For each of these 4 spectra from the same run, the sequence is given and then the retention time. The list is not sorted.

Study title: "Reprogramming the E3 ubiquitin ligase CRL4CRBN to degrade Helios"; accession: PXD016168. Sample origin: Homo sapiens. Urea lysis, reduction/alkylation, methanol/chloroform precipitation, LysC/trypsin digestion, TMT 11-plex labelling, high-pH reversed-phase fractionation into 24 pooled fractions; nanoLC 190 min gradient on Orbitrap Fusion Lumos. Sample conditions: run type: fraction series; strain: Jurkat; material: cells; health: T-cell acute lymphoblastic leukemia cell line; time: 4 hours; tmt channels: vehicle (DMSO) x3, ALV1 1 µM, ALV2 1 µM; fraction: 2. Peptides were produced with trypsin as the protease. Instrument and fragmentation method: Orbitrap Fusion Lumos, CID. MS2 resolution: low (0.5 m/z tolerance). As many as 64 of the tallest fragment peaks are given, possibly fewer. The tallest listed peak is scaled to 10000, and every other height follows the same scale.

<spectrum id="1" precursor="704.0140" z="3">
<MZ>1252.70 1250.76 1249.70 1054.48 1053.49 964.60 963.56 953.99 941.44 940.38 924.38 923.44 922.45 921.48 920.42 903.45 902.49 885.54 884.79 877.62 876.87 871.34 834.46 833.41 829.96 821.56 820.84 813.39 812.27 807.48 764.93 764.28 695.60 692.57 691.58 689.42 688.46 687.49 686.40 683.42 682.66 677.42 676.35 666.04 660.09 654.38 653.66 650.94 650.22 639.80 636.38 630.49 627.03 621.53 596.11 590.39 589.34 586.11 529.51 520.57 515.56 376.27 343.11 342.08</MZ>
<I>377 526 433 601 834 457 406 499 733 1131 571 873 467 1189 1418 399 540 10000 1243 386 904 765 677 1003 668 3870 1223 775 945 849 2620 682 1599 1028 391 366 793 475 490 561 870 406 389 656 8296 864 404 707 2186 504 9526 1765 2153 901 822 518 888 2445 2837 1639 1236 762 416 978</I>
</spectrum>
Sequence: [+229.1629]-DLMLMSHLQDNIQHAD (near certain)
Peak identities: 342.08 = y3; 529.51 = b7²⁺; 586.11 = b8²⁺; 589.34 = b3; 596.11 = y10²⁺; 636.38 = b14³⁺; 650.22 = b9²⁺; 660.09 = b15³⁺; 764.28 = b11²⁺; 812.27 = y7; 820.84 = b12²⁺; 833.41 = b5; 834.46 = b5 iso1; 884.79 = b13²⁺; 902.49 = b6-H2O; 903.45 = b6-H2O iso1; 920.42 = b6; 940.38 = y8; 941.44 = y8 iso1; 1053.49 = y9; 1054.48 = y9 iso1
RT (min): 118.9

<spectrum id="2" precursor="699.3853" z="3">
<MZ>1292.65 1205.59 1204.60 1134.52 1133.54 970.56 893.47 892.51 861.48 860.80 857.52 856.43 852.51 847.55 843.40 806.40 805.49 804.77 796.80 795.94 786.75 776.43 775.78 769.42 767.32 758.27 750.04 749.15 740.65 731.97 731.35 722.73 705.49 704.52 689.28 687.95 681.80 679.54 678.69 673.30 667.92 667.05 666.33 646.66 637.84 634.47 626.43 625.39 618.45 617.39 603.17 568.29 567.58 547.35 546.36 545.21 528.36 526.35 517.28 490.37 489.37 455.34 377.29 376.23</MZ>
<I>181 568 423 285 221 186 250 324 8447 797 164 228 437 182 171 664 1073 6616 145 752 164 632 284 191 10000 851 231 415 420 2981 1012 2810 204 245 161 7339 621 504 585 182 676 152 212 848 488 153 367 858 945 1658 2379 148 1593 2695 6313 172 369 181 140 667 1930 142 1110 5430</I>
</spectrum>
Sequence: [+229.1629]-PQAVGSSNYASTSAGLK[+229.1629] (near certain)
Peak identities: 376.23 = y1; 377.29 = y1 iso1; 489.37 = y2; 490.37 = y2 iso1; 526.35 = b3; 528.36 = y3-H2O; 546.36 = y3; 547.35 = y3 iso1; 567.58 = b9²⁺; 603.17 = b10²⁺; 617.39 = y4; 625.39 = b4; 626.43 = b4 iso1; 646.66 = b11²⁺; 687.95 = b12-H2O²⁺; 704.52 = y5; 731.35 = b13-H2O²⁺; 767.32 = b14-H2O²⁺; 769.42 = b6; 775.78 = b14²⁺; 804.77 = b15²⁺; 805.49 = y6; 806.40 = y6 iso1; 856.43 = b7; 892.51 = y7; 970.56 = b8; 1133.54 = b9; 1204.60 = b10
RT (min): 60.9

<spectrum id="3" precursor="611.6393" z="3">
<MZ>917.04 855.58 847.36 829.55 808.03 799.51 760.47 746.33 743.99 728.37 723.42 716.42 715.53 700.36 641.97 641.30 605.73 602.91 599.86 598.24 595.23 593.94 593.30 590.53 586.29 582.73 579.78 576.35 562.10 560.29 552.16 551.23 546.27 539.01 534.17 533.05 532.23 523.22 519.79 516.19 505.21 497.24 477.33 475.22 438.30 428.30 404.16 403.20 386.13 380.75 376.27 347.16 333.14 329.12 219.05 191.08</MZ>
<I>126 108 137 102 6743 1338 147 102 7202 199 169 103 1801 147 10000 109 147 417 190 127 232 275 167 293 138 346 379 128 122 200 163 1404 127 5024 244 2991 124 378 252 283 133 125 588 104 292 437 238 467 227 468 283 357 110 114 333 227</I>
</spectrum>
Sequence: SMQGFPFYDK[+229.1629]PMR (near certain)
Peak identities: 191.08 = a2; 219.05 = b2; 347.16 = b3; 380.75 = y4²⁺; 403.20 = y3; 438.30 = y5²⁺; 519.79 = y6²⁺; 523.22 = a5; 533.05 = y11-H2O³⁺ or b5-H2O; 539.01 = y11³⁺; 551.23 = b5; 552.16 = b5 iso1; 582.73 = y12³⁺; 641.97 = y8²⁺; 715.53 = y9²⁺; 743.99 = y10²⁺; 808.03 = y11²⁺
RT (min): 96.4

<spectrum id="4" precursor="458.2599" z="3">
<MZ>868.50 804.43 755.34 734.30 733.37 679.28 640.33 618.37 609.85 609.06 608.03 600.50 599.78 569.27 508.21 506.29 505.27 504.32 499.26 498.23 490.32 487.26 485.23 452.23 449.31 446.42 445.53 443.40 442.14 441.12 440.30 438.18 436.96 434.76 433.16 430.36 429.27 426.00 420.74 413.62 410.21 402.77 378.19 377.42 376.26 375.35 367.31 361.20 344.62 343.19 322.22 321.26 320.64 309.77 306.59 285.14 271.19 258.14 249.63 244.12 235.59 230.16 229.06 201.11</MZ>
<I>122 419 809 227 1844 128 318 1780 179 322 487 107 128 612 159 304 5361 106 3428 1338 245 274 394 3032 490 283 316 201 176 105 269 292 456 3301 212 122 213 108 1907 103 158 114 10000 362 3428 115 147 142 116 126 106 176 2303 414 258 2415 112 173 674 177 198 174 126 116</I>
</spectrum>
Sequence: [+229.1629]-MHAADLEK[+229.1629] (near certain)
Peak identities: 249.63 = b2²⁺; 285.14 = b3²⁺; 309.77 = y3²⁺; 320.64 = b4²⁺; 376.26 = y1; 377.42 = y1 iso1; 378.19 = b5²⁺; 429.27 = y6-H2O²⁺; 434.76 = b6²⁺; 452.23 = precursor-H2O³⁺; 487.26 = y2-H2O; 490.32 = b7-H2O²⁺; 498.23 = b2; 499.26 = b7²⁺; 505.27 = y2; 506.29 = y2 iso1; 569.27 = b3; 618.37 = y3; 640.33 = b4; 733.37 = y4; 734.30 = y4 iso1; 755.34 = b5; 804.43 = y5
RT (min): 28.2